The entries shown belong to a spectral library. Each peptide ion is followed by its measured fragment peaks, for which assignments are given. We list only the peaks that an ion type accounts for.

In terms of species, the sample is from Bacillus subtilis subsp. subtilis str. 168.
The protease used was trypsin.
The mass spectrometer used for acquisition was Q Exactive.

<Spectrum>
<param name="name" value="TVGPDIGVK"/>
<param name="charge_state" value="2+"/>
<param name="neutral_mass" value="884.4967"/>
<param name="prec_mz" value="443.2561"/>
<mz>129.1026 173.1288 201.1238 246.1821 270.1090 303.2039 355.1989 416.2879 628.3657 685.3893</mz>
<height>348 1000 151 68 67 85 15 86 19 398</height>
<annotation>"y1-H2O" "a2" "b2" "y2" "int. GPD" "y3" "b4" "y4" "y6" "y7"</annotation>
</Spectrum>
Chance of being right: 99%

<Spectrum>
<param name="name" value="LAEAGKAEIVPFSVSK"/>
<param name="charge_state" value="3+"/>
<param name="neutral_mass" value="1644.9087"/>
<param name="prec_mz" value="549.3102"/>
<mz>102.0556 120.0811 129.1025 130.0868 147.1131 157.1338 185.1287 234.1450 257.1606 314.1485 332.1614 332.6872 420.2475 567.3159 664.3654 770.4021 883.4833 1076.5969</mz>
<height>189 1000 949 160 231 332 247 117 64 42 90 57 63 65 446 150 98 62</height>
<annotation>"immonium E" "immonium F" "y1-H2O" "y1-NH3" "y1" "a2" "b2" "y2" "int. AGK" "int. PFS-H2O" "int. PFS" "y6^2" "y4" "y5" "y6" "b8" "b9" "y10"</annotation>
</Spectrum>
Chance of being right: 99%